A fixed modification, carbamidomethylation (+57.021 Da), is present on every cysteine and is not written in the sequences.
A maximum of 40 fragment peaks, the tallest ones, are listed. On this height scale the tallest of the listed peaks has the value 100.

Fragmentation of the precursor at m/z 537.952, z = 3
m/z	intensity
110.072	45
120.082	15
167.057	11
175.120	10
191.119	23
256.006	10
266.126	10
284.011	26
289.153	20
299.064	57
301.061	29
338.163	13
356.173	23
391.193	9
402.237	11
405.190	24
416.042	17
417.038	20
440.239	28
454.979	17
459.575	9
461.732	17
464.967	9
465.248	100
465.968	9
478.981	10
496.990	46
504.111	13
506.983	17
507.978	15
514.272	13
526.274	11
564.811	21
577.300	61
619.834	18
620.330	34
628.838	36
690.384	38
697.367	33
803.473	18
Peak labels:
175.120 → y1 +R
440.239 → y3 +HQ
577.300 → y4 +H
289.153 → y4^2
690.384 → y5 +I
803.473 → y6 +L
402.237 → y6^2
564.811 → y9^2 +STH
628.838 → y10^2 +Q
697.367 → y11^2 +H
465.248 → y11^3
514.272 → y12^3 +F
356.173 → b3 +AFH
405.190 → b7^2
461.732 → b8^2 +L
619.834 → y10-18^2
620.330 → y10-17^2
338.163 → b3-18
191.119 → a2
266.126 → internal HQ
110.072 → imm. H
120.082 → imm. F
Match: AFHQSTHLIHHQR
Certainty: secure
Also possible: n/a
Modifications: none
Calculated mass: 1610.8178 Da
Intensity explained: 65%
Bonds covered: 9 of 12
Stretches of unproven order: S5-H7, H11-Q12

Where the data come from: Sample: Homo sapiens. Protein cleavage by trypsin. Fragmentation method: HCD.